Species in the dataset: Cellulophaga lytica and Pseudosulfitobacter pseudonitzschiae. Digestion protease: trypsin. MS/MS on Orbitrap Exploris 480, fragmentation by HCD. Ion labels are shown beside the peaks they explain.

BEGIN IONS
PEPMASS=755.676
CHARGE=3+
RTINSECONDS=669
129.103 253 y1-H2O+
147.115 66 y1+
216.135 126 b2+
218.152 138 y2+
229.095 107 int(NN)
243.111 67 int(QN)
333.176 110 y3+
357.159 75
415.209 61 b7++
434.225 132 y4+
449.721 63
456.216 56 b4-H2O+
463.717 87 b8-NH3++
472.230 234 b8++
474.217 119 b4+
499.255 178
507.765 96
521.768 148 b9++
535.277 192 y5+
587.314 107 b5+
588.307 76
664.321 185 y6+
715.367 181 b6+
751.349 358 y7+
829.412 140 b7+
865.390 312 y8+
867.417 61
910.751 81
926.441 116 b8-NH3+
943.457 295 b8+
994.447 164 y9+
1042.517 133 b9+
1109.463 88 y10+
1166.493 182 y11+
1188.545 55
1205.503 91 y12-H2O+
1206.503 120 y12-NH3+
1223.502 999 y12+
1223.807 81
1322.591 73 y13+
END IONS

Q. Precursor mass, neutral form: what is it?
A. 2264.006 Da, where the mass equals 3 times (m/z − 1.00728).

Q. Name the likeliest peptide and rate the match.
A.
- SKEELQNNVGGDENSETTDAK 99%

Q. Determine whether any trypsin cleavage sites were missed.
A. Cleavage was missed after K2, for a total of 1.